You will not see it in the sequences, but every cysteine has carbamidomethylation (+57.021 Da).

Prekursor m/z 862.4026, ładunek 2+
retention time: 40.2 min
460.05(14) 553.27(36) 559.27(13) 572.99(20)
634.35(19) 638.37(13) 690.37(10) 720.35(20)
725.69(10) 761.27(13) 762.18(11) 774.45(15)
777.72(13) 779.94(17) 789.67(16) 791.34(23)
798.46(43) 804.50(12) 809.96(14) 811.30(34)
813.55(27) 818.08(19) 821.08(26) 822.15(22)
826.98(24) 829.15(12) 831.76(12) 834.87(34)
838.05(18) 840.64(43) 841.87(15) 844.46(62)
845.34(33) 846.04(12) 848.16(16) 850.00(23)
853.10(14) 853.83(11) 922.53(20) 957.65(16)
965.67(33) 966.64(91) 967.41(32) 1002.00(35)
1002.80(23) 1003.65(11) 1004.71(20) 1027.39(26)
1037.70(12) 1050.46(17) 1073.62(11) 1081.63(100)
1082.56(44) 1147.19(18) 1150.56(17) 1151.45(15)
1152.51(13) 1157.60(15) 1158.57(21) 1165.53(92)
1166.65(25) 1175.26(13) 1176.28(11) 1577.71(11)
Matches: {"TTEQVN(deam)GAMATCQALK": "strong"}
Modifications: deamidation on N6
Formula: C69H118N20O27S2
Precursor error: -0.6 ppm
Neutral mass: 1722.791 Da
Order not fixed by the main ion series: E3-Q4, G7-A8, T11-L15
Identified fragments: y6 (720.35), y7 +A (791.34), y8 +M (922.53), y10 +GA (1050.46), y11 +N(deam) (1165.53), y14^2 +EQV (761.27), b4 (460.05), b5 +V (559.27), b15 (1577.71), y7-NH3 or a8 (774.45), y11 isotope (1166.65)

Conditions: Peptides were produced with trypsin as the protease. The technique used to fragment the peptides was CID. Fragment masses are of low resolution, good to about 0.5 m/z.